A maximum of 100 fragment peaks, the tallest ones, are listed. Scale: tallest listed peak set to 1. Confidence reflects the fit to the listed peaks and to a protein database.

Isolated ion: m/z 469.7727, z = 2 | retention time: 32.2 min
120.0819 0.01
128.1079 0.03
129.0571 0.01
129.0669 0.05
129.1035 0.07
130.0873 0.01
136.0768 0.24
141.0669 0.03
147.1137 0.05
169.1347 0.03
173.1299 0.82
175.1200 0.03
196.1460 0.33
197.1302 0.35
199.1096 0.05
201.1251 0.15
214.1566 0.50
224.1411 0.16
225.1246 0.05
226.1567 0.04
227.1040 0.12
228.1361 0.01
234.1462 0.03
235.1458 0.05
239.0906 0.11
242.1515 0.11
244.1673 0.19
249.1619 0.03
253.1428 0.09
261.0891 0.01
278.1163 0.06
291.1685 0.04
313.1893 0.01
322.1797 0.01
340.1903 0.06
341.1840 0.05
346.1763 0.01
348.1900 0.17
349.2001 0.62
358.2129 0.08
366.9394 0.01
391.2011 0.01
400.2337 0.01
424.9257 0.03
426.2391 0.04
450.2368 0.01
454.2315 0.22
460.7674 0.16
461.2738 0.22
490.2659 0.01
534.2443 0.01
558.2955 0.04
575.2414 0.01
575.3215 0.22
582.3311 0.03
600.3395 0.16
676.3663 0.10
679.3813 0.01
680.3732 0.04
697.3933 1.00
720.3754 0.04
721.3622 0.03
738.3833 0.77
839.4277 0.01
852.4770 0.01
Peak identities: 697.3933: y6; 349.2001: y6++; 214.1566: a2; 454.2315: int. PELN; 244.1673: y2; 224.1411: b2-H2O; 600.3395: y5; 460.7674: p-H2O++; 227.1040: int. PE; 242.1515: b2; 358.2129: y3; 129.1035: y1-H2O; 340.1903: int. LPE; 147.1137: y1; 225.1246: b2-NH3; 341.1840: y3-NH3; 199.1096: int. PE-CO; 226.1567: y2-H2O; 680.3732: y6-NH3; 582.3311: y5-H2O; 130.0873: y1-NH3; 450.2368: b4-H2O; 679.3813: y6-H2O; 228.1361: int. LN; 322.1797: b3-NH3
Ranking: {"QLPELNPK": 0.99}
Error: +8.1 ppm
Share of listed intensity explained: 47%
Cleavages seen: 5 of 7
Protein: HEAT repeat-containing protein 5A (HEATR5A, Q86XA9)
Species: Homo sapiens

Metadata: The material is from Homo sapiens. Enzyme: trypsin. The data were collected using HCD fragmentation.